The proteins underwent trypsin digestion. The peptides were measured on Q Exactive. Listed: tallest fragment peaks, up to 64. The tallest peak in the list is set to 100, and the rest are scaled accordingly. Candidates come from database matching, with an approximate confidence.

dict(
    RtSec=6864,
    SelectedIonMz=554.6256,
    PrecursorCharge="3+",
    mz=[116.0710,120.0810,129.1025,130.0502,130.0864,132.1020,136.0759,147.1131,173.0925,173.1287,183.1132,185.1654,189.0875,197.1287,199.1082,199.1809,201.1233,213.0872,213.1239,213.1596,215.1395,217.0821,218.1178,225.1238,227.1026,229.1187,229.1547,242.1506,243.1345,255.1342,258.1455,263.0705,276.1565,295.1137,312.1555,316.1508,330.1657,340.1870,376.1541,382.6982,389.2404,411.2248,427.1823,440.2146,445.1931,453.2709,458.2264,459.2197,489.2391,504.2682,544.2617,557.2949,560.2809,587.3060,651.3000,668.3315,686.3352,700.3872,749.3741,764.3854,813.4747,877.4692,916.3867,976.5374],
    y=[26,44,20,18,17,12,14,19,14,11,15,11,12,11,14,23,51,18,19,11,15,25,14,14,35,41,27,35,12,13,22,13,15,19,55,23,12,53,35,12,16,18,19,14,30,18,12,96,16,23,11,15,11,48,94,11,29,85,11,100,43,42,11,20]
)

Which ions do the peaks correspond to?
147.1131 -> y1, 276.1565 -> y2, 389.2404 -> y3, 504.2682 -> y4, 651.3000 -> y5, 764.3854 -> y6, 382.6982 -> y6²⁺, 877.4692 -> y7, 976.5374 -> y8, 242.1506 -> b2, 458.2264 -> b4, 557.2949 -> b5, 686.3352 -> b6, 129.1025 -> y1-H2O, 130.0864 -> y1-NH3, 258.1455 -> y2-H2O, 587.3060 -> y5-CH4SO, 700.3872 -> y6-CH4SO, 813.4747 -> y7-CH4SO, 225.1238 -> b2-NH3, 312.1555 -> b3-NH3, 440.2146 -> b4-H2O, 668.3315 -> b6-H2O, 316.1508 -> int(SEV), 376.1541 -> int(IM[+15.9949]D), 445.1931 -> int(SEVE), 489.2391 -> int(LIM[+15.9949]D)

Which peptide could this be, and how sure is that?
LQSEVEVLIM[+15.9949]DLEK
ID confidence: 0.99

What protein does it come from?
Paramyosin (Q967Z0, Dermatophagoides farinae), residues 259 to 272 (not unique: other genes encoding it, 7).